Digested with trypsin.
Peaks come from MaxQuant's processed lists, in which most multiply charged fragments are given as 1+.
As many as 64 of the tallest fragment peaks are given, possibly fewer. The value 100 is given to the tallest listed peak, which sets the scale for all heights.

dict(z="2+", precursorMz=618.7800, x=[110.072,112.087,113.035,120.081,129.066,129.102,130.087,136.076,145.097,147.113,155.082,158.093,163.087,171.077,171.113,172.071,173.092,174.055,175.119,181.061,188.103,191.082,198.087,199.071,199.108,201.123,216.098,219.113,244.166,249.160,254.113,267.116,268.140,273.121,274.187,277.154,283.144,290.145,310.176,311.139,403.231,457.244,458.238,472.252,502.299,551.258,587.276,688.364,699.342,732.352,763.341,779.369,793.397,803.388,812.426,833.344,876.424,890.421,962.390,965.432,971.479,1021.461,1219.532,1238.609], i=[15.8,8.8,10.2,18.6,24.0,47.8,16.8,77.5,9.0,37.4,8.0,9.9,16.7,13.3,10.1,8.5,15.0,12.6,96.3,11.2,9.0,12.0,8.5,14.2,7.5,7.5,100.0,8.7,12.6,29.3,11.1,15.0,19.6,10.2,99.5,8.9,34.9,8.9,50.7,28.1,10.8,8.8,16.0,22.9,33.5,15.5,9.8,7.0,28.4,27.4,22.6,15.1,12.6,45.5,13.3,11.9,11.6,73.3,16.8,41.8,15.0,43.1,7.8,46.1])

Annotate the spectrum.
112.087 imm(R-NH3)
158.093 y1-NH3
175.119 y1
188.103 a2
198.087 b2-H2O
199.071 b2-NH3
216.098 b2
273.121 y2-NH3
290.145 y2
403.231 y3
502.299 y4
732.352 y6
803.388 y7
890.421 y8
1021.461 y9

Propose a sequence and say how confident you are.
* TNMSADDVIDR	firm, 99%

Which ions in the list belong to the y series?
y1, y2, y3, y4, y6, y7, y8 and y9.

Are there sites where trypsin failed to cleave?
None were missed.

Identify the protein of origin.
PHD and RING finger domain-containing protein 1 isoform X1 (LOC118276440, A0A9R0F5F7, Spodoptera frugiperda), residues 1803 to 1813; it is shared, with other genes numbering 2.

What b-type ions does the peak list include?
b2.